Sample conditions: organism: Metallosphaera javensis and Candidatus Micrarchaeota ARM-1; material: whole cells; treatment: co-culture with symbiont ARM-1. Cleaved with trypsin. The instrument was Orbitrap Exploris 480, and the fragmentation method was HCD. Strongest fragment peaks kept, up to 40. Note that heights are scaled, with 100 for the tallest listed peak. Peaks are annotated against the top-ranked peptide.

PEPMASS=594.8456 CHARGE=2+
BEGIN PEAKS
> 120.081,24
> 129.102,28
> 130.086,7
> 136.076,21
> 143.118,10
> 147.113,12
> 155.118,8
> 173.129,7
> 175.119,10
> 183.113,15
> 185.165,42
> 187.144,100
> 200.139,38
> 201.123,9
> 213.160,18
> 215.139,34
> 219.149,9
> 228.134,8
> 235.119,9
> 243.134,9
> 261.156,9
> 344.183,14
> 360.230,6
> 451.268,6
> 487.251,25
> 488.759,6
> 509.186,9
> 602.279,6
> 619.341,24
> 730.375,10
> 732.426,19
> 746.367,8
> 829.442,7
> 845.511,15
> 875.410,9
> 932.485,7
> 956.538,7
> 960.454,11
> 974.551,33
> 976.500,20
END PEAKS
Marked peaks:
y1-H2O	129.102
y1-NH3	130.086
y1	147.113
a2	187.144
b2	215.139
b3	344.183
y6	619.341
y7	732.426
y8	845.511
y9-H2O	956.538
y9	974.551
Sequence: TIELISNGTIK
How sure: confident, 99%
Modified residues: none
Elemental formula: C52H93N13O18
Calculated mass: 1187.6762 Da
Precursor mass error: +0.4 ppm
Intensity explained: 44%
Backbone bonds with an ion: 5 of 10
Observed mass: 1187.677 Da
Residues the ladder does not order: T1-I2, S6-I10